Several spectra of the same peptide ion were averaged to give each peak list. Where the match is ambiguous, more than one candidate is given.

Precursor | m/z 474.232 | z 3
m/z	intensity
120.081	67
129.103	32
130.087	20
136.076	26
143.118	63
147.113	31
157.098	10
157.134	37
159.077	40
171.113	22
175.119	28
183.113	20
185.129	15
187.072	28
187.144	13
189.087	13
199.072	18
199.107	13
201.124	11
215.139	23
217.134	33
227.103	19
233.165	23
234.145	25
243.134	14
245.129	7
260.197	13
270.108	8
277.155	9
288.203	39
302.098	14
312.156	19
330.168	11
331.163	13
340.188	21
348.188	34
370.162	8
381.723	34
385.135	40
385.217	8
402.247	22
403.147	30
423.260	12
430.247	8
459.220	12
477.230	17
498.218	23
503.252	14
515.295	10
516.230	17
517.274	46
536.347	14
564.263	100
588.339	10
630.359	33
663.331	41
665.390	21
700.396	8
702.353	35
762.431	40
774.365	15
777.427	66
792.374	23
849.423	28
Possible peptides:
#1 DADTLLEVSENSK (confidence 0.99)
PTMs: none
Formula: C58H97N15O26
Backbone bonds with an ion: 11 of 12
Peak identities:
120.081	67	none
129.103	32	y1-H2O
130.087	20	y1-NH3
136.076	26	none
143.118	63	none
147.113	31	y1
157.098	10	none
157.134	37	none
159.077	40	a2
171.113	22	none
175.119	28	none
183.113	20	none
185.129	15	none
187.072	28	b2
187.144	13	none
189.087	13	none
199.072	18	none
199.107	13	none
201.124	11	none
215.139	23	none
217.134	33	none
227.103	19	none
233.165	23	none
234.145	25	y2
243.134	14	none
245.129	7	none
260.197	13	none
270.108	8	none
277.155	9	none
288.203	39	none
302.098	14	b3
312.156	19	internal DTL-H2O
330.168	11	internal DTL
331.163	13	y3-NH3
340.188	21	none
348.188	34	y3
370.162	8	none
381.723	34	none
385.135	40	b4-H2O
385.217	8	none
402.247	22	none
403.147	30	b4
423.260	12	none
430.247	8	none
459.220	12	y4-H2O
477.230	17	y4
498.218	23	b5-H2O
503.252	14	none
515.295	10	none
516.230	17	b5
517.274	46	none
536.347	14	none
564.263	100	y5
588.339	10	none
630.359	33	none
663.331	41	y6
665.390	21	none
700.396	8	none
702.353	35	none
762.431	40	none
774.365	15	y7-H2O
777.427	66	none
792.374	23	y7
849.423	28	none

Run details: The sample comes from Escherichia coli. MS/MS fragmentation: HCD.